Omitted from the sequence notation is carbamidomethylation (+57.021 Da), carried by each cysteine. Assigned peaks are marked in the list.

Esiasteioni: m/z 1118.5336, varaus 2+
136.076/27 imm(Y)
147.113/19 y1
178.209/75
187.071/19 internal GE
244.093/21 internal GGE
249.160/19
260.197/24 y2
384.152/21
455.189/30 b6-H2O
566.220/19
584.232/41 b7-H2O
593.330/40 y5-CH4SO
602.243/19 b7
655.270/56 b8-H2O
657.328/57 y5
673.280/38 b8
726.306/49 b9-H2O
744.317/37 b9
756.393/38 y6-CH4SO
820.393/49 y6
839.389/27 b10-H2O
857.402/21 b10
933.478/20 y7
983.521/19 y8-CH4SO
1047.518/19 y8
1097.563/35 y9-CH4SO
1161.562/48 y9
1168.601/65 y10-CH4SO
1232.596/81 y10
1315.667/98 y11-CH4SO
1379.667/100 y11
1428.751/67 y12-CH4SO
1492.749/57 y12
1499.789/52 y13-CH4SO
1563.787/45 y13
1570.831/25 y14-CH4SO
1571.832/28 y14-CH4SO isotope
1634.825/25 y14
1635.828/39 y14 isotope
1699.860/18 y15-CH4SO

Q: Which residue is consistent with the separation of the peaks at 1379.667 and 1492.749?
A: A gap of 113.082 fits leucine or isoleucine (L/I), residue mass 113.084.

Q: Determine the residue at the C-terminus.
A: Residue: lysine (K).

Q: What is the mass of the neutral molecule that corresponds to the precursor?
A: 2235.053 Da [(m/z − 1.00728) × 2].

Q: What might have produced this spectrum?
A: AGTGGEEAALFANNLYSM(ox)YIK (near certain)

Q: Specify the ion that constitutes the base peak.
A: m/z 1379.667: y11, the last 11 residues (FANNLYSMYIK), charge 1+.

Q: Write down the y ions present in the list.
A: y1, y2, y5, y6, y7, y8, y9, y10, y11, y12, y13 and y14.

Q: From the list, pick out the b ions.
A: b7, b8, b9 and b10.